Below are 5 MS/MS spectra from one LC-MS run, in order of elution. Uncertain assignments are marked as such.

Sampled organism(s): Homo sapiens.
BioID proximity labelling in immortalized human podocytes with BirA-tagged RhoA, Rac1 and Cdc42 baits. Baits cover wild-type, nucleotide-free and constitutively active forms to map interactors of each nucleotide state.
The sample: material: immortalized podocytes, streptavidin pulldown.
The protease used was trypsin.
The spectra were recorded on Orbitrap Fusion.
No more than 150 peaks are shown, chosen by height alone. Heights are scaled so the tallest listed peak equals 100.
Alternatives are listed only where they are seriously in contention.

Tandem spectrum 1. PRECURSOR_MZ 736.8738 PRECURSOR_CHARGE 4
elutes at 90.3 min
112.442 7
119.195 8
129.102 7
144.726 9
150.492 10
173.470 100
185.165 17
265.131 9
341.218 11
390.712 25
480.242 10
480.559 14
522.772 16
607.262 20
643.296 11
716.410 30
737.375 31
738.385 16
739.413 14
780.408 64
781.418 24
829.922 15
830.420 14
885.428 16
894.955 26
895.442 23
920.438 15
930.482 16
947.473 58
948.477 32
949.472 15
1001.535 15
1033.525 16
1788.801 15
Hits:
* VIQPHGGGSNPLEGTQHLQDVPYVM(ox)VR - 0.60
Neutral mass: 2943.466 Da
Fragment ions: 780.408 y6 | 947.473 b10 | 948.477 b10 iso1 | 716.410 y6-CH4SO | 390.712 y6(2+) | 781.418 y6 iso1 | 185.165 a2 | 885.428 y15-H2O(2+) | 522.772 b11(2+) | 1033.525 b20(2+) | 829.922 y14(2+) | 830.420 y14(2+) iso1 | 341.218 b3

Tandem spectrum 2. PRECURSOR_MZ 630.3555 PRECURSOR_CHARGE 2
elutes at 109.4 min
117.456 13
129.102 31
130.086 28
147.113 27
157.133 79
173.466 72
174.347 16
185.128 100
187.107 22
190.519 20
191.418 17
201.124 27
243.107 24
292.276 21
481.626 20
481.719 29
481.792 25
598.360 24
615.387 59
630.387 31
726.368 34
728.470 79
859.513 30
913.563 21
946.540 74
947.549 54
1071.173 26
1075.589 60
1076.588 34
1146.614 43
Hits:
* LAESMIQNLIK - 0.99
Chemical formula: C55H98N14O17S
Calculated mass: 1258.6955 Da
Matched intensity: 63%
Backbone bonds with an ion: 7 of 10
Organism: Homo sapiens
Neutral mass: 1258.696 Da
Fragment ions: 185.128 b2 | 157.133 a2 | 728.470 y6 | 946.540 y8 | 1075.589 y9 | 615.387 y5 | 947.549 y8 iso1 | 1146.614 y10 | 1076.588 y9 iso1 | 129.102 y1-H2O | 859.513 y7 | 130.086 y1-NH3 | 147.113 y1 | 598.360 y5-NH3

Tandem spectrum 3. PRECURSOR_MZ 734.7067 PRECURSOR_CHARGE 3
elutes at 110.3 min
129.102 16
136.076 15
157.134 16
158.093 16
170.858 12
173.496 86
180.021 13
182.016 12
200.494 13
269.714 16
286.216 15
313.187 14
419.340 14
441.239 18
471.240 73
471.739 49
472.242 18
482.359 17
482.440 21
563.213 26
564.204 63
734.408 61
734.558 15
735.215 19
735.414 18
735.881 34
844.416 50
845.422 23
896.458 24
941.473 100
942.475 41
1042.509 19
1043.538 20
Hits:
* ALQQVIQDYTTPPNEELSR - 0.90
Chemical formula: C95H152N26O34
Calculated mass: 2201.0964 Da
Matched intensity: 47%
Backbone bonds with an ion: 5 of 18
Organism: Homo sapiens
Neutral mass: 2201.098 Da
Fragment ions: 941.473 y8 | 471.240 y8(2+) | 844.416 y7 | 471.739 y8(2+) iso1 | 942.475 y8 iso1 | 845.422 y7 iso1 | 1042.509 y9 | 441.239 b4 | 472.242 y8(2+) iso2 | 157.134 a2 | 158.093 y1-NH3 | 136.076 imm(Y) | 313.187 b3

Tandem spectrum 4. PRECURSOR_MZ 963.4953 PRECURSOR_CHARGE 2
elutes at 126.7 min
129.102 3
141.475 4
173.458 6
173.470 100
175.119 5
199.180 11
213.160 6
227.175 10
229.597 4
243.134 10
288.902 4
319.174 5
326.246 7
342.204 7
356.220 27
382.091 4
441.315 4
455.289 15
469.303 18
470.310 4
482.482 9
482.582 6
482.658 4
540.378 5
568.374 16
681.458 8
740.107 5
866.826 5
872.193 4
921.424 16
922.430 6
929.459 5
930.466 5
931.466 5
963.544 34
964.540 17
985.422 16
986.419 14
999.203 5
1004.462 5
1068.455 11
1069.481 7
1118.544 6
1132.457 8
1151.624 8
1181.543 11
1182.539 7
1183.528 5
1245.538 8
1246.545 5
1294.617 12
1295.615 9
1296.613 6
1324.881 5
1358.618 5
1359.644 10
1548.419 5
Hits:
* LLELVLLM(ox)GNYM(ox)NAGSR - 0.99
Chemical formula: C83H140N22O26S2
Calculated mass: 1924.9751 Da
Matched intensity: 43%
Backbone bonds with an ion: 9 of 16
Organism: Homo sapiens
Neutral mass: 1924.976 Da
Fragment ions: 356.220 b3 | 469.303 b4 | 568.374 b5 | 985.422 y9 | 921.424 y9-CH4SO | 455.289 int LELV | 986.419 y9 iso1 | 1068.455 y10-CH4SO | 1181.543 y11-CH4SO | 199.180 a2 | 227.175 b2 | 1245.538 y11 | 1132.457 y10 | 681.458 b6 | 1182.539 y11-CH4SO iso1 | 326.246 int LVL | 342.204 int ELV | 922.430 y9-CH4SO iso1 | 319.174 y3 | 1246.545 y11 iso1 | 1358.618 y12 | 540.378 a5 | 175.119 y1 | 470.310 b4 iso1

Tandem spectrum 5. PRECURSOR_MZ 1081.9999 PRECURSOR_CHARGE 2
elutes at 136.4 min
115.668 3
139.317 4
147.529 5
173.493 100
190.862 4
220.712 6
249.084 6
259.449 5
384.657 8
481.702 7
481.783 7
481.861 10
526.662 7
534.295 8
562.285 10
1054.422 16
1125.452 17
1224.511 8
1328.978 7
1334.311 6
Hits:
* VFSDIIYTVASC(cm)TENEASR - 0.60
Neutral mass: 2161.985 Da
Fragment ions: 1125.452 y10 | 1054.422 y9 | 562.285 b5 | 1224.511 y11 | 534.295 a5